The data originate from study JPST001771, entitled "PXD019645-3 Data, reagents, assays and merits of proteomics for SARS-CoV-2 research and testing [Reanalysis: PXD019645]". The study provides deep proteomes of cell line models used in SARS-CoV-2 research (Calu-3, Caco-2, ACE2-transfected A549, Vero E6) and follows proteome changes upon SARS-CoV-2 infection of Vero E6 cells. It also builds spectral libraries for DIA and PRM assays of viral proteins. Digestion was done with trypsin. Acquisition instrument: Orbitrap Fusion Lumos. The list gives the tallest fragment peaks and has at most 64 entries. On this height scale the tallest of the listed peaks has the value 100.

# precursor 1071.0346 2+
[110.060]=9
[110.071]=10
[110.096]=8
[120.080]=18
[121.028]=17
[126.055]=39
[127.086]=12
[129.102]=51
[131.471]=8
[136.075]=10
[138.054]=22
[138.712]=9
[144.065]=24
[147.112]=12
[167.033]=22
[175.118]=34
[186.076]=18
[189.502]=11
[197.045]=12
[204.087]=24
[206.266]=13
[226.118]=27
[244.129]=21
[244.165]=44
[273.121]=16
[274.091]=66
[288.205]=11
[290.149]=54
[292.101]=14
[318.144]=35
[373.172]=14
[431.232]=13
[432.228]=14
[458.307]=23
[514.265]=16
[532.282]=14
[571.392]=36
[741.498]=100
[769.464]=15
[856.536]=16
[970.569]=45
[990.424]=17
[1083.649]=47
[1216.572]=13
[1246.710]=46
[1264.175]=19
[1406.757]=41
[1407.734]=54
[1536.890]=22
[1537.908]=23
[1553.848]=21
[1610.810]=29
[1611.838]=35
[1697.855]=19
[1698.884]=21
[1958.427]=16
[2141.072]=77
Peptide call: KDEASGFC[+57.0215]YLNDAVLGILR
Confidence in the match: secure, 99%
Monoisotopic mass: 2140.0623 Da
Error: -3.6 ppm
Backbone bonds with an ion: 12 of 18
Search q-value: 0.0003
Residues the ladder does not order: K1-D2, S5-F7, N11-D12, A13-V14, G16-I17
Peak identities: F immonium (120.080), Y immonium (136.075), y1 (175.118), b2-H2O (226.118), b2 (244.129), y2 (288.205), b3 (373.172), y4 (458.307), y5 (571.392), y7 (741.498), y9 (970.569), y10 (1083.649), y11 (1246.710), y12 (1406.757), y15 (1697.855), p (2141.072)